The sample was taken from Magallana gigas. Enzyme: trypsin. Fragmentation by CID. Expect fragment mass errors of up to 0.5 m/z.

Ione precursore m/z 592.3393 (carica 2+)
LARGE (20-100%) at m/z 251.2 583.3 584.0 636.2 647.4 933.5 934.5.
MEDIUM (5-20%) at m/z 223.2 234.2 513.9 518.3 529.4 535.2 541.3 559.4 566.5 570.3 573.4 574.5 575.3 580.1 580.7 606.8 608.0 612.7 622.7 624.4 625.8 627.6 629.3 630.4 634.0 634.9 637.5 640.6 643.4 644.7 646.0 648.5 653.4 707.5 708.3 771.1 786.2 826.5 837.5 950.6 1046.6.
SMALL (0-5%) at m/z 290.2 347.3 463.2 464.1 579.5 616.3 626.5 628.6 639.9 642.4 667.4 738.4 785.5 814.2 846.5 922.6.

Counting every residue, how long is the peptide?
11 amino acid residues.

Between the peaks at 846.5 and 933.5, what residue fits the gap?
Observed difference: 87.0. Matching residue: serine (S). Residue mass: 87.0.

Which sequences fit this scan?
HISSEAIVLSK (99%)

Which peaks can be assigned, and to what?
223.2: a2+ | 234.2: y2+ | 251.2: b2+ | 347.3: y3+ | 541.3: y5-H2O+ | 559.4: y5+ | 583.3: parent-H2O++ | 738.4: b7+ | 837.5: b8+ | 846.5: y8+ | 922.6: a9+ | 933.5: y9+ | 934.5: y9+ iso1 | 950.6: b9+ | 1046.6: y10+

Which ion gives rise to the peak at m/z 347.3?
That peak, m/z 347.3, is y3+: the last 3 residues (LSK), charge 1+.

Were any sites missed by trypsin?
The peptide contains none.